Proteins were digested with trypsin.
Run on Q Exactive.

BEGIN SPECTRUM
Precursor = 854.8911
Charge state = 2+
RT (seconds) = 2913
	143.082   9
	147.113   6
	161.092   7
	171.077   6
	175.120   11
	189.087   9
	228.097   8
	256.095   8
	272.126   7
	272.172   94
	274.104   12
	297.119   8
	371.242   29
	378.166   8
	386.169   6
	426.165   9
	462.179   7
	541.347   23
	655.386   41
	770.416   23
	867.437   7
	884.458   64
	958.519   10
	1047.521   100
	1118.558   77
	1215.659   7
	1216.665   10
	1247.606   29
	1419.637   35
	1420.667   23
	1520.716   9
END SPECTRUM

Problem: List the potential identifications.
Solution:
1. TSTGDEAYNDNGLVPR: 99%

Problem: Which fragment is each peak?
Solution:
- 161.092: a2
- 171.077: b2-H2O
- 175.120: y1
- 189.087: b2
- 256.095: internal-TGD-H2O
- 272.126: b3-H2O
- 272.172: y2
- 274.104: internal-TGD
- 371.242: y3
- 462.179: b5
- 541.347: y5
- 655.386: y6
- 770.416: y7
- 867.437: y8-NH3
- 884.458: y8
- 1047.521: y9
- 1118.558: y10
- 1247.606: y11
- 1419.637: y13
- 1520.716: y14

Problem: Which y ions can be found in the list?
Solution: y1, y2, y3, y5, y6, y7, y8, y9, y10, y11, y13 and y14.

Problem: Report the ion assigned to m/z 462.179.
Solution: Ion b5 is the peak at m/z 462.179: the first 5 residues (TSTGD), charge 1+.